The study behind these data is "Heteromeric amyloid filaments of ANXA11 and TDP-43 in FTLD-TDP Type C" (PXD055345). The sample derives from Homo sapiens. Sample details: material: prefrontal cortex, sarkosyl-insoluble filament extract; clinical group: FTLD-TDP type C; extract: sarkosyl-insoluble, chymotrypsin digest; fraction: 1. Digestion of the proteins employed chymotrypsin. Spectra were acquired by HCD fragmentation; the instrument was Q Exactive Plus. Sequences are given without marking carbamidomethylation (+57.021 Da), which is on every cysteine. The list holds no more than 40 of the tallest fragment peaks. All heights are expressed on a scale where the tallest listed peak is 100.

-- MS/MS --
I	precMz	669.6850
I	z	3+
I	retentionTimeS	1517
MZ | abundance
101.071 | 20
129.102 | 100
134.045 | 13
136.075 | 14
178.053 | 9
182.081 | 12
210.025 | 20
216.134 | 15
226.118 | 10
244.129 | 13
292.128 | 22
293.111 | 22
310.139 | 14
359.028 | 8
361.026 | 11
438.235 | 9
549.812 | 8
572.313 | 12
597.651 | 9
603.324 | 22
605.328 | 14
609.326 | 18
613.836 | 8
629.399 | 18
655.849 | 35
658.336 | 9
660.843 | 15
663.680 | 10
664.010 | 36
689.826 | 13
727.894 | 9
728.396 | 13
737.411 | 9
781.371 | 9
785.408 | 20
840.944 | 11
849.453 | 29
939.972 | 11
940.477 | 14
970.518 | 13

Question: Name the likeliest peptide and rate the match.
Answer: KSKLATPEDKQDIDKQY
Conf.: 99%

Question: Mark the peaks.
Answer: 101.071 Q immonium, 136.075 Y immonium, 182.081 y1, 216.134 b2, 244.129 int DK, 292.128 y2-H2O, 293.111 y2-NH3, 310.139 y2, 438.235 y3, 549.812 b10++, 605.328 b11-NH3++, 613.836 b11++, 629.399 b6, 663.680 p-H2O+++, 664.010 p-NH3+++, 689.826 y11++, 727.894 b13++, 728.396 b13++ isotope, 781.371 y6, 785.408 b14++, 840.944 b15-NH3++, 849.453 b15++, 939.972 y16++, 940.477 y16++ isotope, 970.518 b9

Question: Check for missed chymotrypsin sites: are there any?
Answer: No cut occurred after L4, so the count is 1.

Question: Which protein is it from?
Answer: Septin-5 (SEPTIN5, Q99719), residues 8 to 24.

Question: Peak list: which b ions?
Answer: b2, b6, b9, b10, b11, b13, b14 and b15.

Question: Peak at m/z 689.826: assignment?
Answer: m/z 689.826 is due to y11++, that is, the last 11 residues (PEDKQDIDKQY), charge 2+.